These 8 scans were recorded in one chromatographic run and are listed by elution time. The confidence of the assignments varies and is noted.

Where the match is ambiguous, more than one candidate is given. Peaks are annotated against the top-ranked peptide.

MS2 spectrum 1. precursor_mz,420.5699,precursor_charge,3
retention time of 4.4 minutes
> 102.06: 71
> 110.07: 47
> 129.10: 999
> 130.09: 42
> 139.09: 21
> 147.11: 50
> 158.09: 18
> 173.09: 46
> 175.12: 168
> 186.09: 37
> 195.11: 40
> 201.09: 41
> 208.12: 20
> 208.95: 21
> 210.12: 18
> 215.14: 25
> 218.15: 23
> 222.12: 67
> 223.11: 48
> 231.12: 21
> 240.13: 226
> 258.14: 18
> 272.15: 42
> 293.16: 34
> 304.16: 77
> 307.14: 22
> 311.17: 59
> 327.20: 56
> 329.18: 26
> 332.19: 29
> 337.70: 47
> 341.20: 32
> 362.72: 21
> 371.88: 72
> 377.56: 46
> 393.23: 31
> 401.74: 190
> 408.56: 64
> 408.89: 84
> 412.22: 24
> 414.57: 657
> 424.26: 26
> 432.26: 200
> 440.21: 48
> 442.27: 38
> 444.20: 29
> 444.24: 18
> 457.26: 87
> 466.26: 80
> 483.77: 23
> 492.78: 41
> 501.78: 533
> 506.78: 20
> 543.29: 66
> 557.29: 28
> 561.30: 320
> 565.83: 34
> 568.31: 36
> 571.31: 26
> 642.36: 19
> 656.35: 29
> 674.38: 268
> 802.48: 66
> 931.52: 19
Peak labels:
m/z 175.12: y1
m/z 304.16: y2
m/z 432.26: y3
m/z 561.30: y4
m/z 674.38: y5
m/z 337.70: y5++
m/z 802.48: y6
m/z 401.74: y6++
m/z 565.83: y9++
m/z 377.56: y9+++
m/z 158.09: y1-NH3
m/z 208.12: y3-NH3++
m/z 543.29: y4-H2O
m/z 272.15: y4-H2O++
m/z 329.18: y5-NH3++
m/z 393.23: y6-NH3++
m/z 440.21: b4-H2O
m/z 568.31: b5-H2O
m/z 341.20: b6-H2O++
m/z 102.06: a1
m/z 414.57: prec-H2O+++
m/z 240.13: int. EK-H2O
m/z 258.14: int. EK
Call: ESQLKLEKER (0.40) / ESQKLLEKER (0.35)
These differ by one swap of neighbours.

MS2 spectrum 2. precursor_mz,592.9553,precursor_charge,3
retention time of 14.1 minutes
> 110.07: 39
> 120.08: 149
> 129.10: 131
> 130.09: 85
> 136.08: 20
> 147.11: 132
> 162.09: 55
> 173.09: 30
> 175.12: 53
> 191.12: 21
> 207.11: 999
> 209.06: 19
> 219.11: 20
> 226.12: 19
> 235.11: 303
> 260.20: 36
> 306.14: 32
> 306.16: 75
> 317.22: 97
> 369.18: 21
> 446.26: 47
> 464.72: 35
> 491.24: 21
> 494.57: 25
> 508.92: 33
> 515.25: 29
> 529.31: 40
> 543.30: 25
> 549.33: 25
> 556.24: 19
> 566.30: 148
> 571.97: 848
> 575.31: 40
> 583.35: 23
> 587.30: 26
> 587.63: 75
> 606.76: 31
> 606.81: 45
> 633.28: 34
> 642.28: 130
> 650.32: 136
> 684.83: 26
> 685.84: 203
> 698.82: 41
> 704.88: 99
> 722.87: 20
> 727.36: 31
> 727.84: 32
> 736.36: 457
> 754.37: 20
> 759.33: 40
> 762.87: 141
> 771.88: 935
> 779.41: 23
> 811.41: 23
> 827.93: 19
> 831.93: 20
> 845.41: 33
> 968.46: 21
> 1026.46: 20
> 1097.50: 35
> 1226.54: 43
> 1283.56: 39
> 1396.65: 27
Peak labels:
m/z 147.11: y1
m/z 260.20: y2
m/z 317.22: y3
m/z 446.26: y4
m/z 575.31: y5
m/z 650.32: y11++
m/z 685.84: y12++
m/z 736.36: y13++
m/z 491.24: y13+++
m/z 771.88: y14++
m/z 845.41: y15++
m/z 235.11: b2
m/z 306.14: b3
m/z 759.33: b14++
m/z 129.10: y1-H2O
m/z 130.09: y1-NH3
m/z 727.36: y13-H2O++
m/z 727.84: y13-NH3++
m/z 762.87: y14-H2O++
m/z 207.11: a2
m/z 173.09: int. AT
m/z 191.12: int. FA-CO
m/z 219.11: int. FA
m/z 110.07: H immonium
m/z 120.08: F immonium
Call: SFATASHRNTEEEGLK (0.99)
Modified residues: none | Theoretical neutral mass: 1775.8438 Da | Residues the ladder does not order: S6-E11

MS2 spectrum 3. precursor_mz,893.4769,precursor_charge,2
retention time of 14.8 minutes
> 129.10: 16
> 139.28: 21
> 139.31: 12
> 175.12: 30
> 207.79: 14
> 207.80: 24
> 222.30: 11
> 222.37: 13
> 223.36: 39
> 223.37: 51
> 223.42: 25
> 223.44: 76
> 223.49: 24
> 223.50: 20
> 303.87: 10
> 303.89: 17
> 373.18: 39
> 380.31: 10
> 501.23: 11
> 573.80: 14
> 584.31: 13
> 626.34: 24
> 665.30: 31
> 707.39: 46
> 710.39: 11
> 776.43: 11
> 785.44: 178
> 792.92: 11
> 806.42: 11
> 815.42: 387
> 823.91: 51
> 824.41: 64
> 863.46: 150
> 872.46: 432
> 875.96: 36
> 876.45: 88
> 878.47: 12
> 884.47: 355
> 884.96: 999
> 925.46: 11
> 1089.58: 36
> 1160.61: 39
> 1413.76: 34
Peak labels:
m/z 175.12: y1
m/z 710.39: y8
m/z 1089.58: y12
m/z 1160.61: y13
m/z 1413.76: y15
m/z 707.39: y15++
m/z 785.44: y16++
m/z 373.18: b3
m/z 626.34: b5
m/z 806.42: b17++
m/z 884.47: prec-H2O++
m/z 884.96: prec-NH3++
Call: SERPRAPGPQAGPGPGVR (0.90)
Modified residues: none | Theoretical neutral mass: 1784.9394 Da | Residues the ladder does not order: S1-E2, P4-R5, P7-Q10, A11-V17

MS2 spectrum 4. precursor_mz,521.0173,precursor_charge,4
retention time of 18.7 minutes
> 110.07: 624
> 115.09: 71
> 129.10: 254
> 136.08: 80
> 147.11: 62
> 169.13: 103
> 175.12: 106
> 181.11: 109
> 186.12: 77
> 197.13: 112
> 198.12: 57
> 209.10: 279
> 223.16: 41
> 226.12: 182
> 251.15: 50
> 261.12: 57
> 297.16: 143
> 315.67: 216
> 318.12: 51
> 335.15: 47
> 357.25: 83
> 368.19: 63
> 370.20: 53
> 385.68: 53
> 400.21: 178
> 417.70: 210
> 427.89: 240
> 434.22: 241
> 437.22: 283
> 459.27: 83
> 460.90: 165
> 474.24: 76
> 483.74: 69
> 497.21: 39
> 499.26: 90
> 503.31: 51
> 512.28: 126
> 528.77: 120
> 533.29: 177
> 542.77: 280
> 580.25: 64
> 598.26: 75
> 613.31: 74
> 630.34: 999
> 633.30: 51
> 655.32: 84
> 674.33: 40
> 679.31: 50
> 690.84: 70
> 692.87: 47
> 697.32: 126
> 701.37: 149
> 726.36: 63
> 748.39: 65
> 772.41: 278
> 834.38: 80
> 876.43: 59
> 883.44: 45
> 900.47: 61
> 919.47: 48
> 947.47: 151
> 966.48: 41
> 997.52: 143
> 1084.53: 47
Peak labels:
m/z 175.12: y1
m/z 335.15: y2
m/z 434.22: y3
m/z 533.29: y4
m/z 630.34: y5
m/z 315.67: y5++
m/z 701.37: y6
m/z 772.41: y7
m/z 900.47: y8
m/z 997.52: y9
m/z 499.26: y9++
m/z 692.87: y12++
m/z 209.10: b2
m/z 497.21: b6
m/z 598.26: b7
m/z 697.32: b8
m/z 834.38: b9
m/z 417.70: b9++
m/z 947.47: b10
m/z 474.24: b10++
m/z 1084.53: b11
m/z 542.77: b11++
m/z 655.32: b13++
m/z 437.22: b13+++
m/z 690.84: b14++
m/z 460.90: b14+++
m/z 726.36: b15++
m/z 318.12: y2-NH3
m/z 613.31: y5-NH3
m/z 883.44: y8-NH3
m/z 580.25: b7-H2O
m/z 679.31: b8-H2O
m/z 181.11: a2
m/z 919.47: a10
m/z 169.13: int. PV-CO
m/z 197.13: int. PV
m/z 198.12: int. PQ-CO
m/z 223.16: int. HI-CO
m/z 226.12: int. PQ
m/z 251.15: int. HI
m/z 297.16: int. PQA
m/z 368.19: int. PQAA
m/z 110.07: H immonium
Call: HASGGSTVHIHPQAAPVVC(+57.02)R (0.99)
Modified residues: carbamidomethylation on C19 | Theoretical neutral mass: 2080.0385 Da | Residues the ladder does not order: H1-A2, S3-S6

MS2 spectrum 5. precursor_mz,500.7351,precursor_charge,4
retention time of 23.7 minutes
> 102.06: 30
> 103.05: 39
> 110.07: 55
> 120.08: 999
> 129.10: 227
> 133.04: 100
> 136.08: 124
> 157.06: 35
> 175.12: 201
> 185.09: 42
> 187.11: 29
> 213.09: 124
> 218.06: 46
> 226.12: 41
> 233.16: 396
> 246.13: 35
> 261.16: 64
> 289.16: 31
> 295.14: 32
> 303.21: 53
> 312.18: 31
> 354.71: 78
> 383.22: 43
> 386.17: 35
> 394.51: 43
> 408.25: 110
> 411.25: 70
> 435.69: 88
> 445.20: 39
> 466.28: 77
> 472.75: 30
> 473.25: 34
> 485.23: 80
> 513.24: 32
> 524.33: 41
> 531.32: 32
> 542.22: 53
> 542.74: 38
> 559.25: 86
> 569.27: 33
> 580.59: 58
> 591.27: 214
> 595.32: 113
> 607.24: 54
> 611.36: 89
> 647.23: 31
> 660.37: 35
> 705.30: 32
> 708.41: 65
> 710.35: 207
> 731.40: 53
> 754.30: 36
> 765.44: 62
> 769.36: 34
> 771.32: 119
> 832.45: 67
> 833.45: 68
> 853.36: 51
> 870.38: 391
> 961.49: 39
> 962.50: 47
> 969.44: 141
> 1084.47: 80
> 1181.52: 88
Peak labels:
m/z 175.12: y1
m/z 303.21: y2
m/z 466.28: y3
m/z 595.32: y4
m/z 710.35: y5
m/z 870.38: y6
m/z 435.69: y6++
m/z 969.44: y7
m/z 485.23: y7++
m/z 1084.47: y8
m/z 542.74: y8++
m/z 1181.52: y9
m/z 591.27: y9++
m/z 394.51: y9+++
m/z 769.36: y12++
m/z 513.24: y12+++
m/z 580.59: y14+++
m/z 261.16: b2
m/z 289.16: y4-H2O++
m/z 445.20: b4-H2O
m/z 233.16: a2
m/z 185.09: int. PD-CO
m/z 213.09: int. PD
m/z 102.06: E immonium
m/z 120.08: F immonium
m/z 133.04: C(cam) immonium
m/z 136.08: Y immonium
Call: FLSDKNNPDVC(+57.02)DEYKR (0.99)
Modified residues: carbamidomethylation on C11 | Theoretical neutral mass: 1998.9105 Da | Residues the ladder does not order: F1-L2, S3-D4, K5-N7

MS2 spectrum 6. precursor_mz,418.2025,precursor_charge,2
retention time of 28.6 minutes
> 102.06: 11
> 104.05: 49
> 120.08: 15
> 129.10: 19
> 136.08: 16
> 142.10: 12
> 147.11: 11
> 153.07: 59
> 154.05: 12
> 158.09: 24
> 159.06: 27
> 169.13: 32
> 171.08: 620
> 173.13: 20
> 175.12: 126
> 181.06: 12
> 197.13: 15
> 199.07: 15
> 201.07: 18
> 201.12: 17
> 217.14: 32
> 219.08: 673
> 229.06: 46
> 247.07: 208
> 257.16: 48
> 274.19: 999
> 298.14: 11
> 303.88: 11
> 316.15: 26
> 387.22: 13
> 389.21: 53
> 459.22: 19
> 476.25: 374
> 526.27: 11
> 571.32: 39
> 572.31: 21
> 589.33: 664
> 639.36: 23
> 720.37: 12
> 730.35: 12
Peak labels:
m/z 175.12: y1
m/z 274.19: y2
m/z 389.21: y3
m/z 476.25: y4
m/z 589.33: y5
m/z 720.37: y6
m/z 247.07: b2
m/z 158.09: y1-NH3
m/z 257.16: y2-NH3
m/z 459.22: y4-NH3
m/z 571.32: y5-H2O
m/z 572.31: y5-NH3
m/z 229.06: b2-H2O
m/z 219.08: a2
m/z 173.13: int. LS-CO
m/z 201.12: int. LS
m/z 298.14: int. LSD-H2O
m/z 316.15: int. LSD
m/z 104.05: M immonium
Call: DMLSDVR (0.99)
Modified residues: none | Theoretical neutral mass: 834.3906 Da | Residues the ladder does not order: none

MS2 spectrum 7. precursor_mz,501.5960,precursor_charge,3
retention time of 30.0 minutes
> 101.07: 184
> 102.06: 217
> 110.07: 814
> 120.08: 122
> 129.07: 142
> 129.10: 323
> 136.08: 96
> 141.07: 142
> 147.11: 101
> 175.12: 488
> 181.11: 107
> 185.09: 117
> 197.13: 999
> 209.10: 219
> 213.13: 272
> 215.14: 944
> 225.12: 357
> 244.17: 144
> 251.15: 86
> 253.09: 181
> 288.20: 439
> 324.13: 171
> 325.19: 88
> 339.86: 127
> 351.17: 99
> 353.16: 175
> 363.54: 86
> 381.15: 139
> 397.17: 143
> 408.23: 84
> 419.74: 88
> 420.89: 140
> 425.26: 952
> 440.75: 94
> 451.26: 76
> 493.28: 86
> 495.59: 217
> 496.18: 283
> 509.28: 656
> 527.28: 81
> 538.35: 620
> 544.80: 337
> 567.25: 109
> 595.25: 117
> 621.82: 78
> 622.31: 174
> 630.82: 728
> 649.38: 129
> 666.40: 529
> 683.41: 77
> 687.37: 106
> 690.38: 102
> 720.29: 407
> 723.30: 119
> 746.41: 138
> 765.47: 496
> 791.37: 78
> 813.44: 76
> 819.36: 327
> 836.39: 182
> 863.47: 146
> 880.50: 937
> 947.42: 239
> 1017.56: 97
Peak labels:
m/z 175.12: y1
m/z 288.20: y2
m/z 425.26: y3
m/z 213.13: y3++
m/z 538.35: y4
m/z 666.40: y5
m/z 765.47: y6
m/z 880.50: y7
m/z 440.75: y7++
m/z 1017.56: y8
m/z 509.28: y8++
m/z 544.80: y9++
m/z 630.82: y11++
m/z 420.89: y11+++
m/z 687.37: y12++
m/z 408.23: y3-NH3
m/z 649.38: y5-NH3
m/z 325.19: y5-NH3++
m/z 863.47: y7-NH3
m/z 621.82: y11-H2O++
m/z 622.31: y11-NH3++
m/z 225.12: b2-H2O
m/z 397.17: b4-H2O
m/z 720.29: b7-H2O
m/z 819.36: b8-H2O
m/z 947.42: b9-H2O
m/z 102.06: a1
m/z 215.14: a2
m/z 495.59: prec-H2O+++
m/z 181.11: int. AH-CO
m/z 209.10: int. AH
m/z 251.15: int. IH
m/z 253.09: int. HD
m/z 324.13: int. DAH
m/z 381.15: int. GDAH
m/z 101.07: Q immonium
m/z 110.07: H immonium
Call: ELGDAHDVQIHLR (0.99)
Modified residues: none | Theoretical neutral mass: 1501.7637 Da | Residues the ladder does not order: G3-D4

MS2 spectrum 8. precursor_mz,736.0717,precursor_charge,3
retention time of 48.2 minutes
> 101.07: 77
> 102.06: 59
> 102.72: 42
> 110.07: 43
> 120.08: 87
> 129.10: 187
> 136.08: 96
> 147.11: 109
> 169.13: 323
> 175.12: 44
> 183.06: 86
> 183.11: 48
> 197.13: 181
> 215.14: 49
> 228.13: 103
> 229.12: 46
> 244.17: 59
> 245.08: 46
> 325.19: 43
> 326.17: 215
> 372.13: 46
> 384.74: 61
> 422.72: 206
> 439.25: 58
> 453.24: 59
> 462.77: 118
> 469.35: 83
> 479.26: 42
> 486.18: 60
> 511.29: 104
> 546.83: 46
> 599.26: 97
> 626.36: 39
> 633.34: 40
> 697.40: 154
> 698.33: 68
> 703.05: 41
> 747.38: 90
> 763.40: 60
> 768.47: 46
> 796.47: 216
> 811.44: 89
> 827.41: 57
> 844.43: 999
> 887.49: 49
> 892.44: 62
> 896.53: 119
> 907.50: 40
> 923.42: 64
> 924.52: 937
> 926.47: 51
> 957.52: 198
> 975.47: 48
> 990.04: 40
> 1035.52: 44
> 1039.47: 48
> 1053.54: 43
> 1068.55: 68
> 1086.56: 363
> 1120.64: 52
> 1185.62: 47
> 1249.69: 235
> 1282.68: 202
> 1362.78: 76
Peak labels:
m/z 147.11: y1
m/z 633.34: y5
m/z 747.38: y6
m/z 844.43: y7
m/z 422.72: y7++
m/z 957.52: y8
m/z 479.26: y8++
m/z 1086.56: y9
m/z 1185.62: y10
m/z 1282.68: y11
m/z 990.04: y17++
m/z 228.13: b2
m/z 697.40: b6
m/z 796.47: b7
m/z 924.52: b8
m/z 462.77: b8++
m/z 511.29: b9++
m/z 1120.64: b10
m/z 1249.69: b11
m/z 1362.78: b12
m/z 129.10: y1-H2O
m/z 827.41: y7-NH3
m/z 1068.55: y9-H2O
m/z 907.50: b8-NH3
m/z 768.47: a7
m/z 896.53: a8
m/z 169.13: int. PV-CO
m/z 197.13: int. PV
m/z 229.12: int. EV
m/z 325.19: int. VQP
m/z 326.17: int. PVE
m/z 372.13: int. PNC(+57.02)
m/z 439.25: int. PVEL
m/z 486.18: int. PNC(+57.02)N
m/z 599.26: int. PNC(+57.02)NL
m/z 698.33: int. PNC(+57.02)NLV
m/z 101.07: Q immonium
m/z 102.06: E immonium
Call: LNALREVQPVELPNC(+57.02)NLVK (0.99)
Modified residues: carbamidomethylation on C15 | Theoretical neutral mass: 2205.1940 Da | Residues the ladder does not order: L1-N2, A3-E6, C15-V18

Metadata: The biological material was derived from Homo sapiens. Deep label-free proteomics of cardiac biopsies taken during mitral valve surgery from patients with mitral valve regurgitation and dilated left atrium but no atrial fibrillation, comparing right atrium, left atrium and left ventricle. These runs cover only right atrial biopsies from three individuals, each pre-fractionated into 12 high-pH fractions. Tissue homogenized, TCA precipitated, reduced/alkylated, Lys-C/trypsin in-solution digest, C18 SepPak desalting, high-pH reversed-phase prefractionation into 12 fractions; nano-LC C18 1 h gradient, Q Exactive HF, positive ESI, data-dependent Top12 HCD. The sample: material: right atrium biopsy; clinical group: mitral valve regurgitation; fraction: 2. The proteins underwent trypsin digestion. Method used for fragmentation: HCD.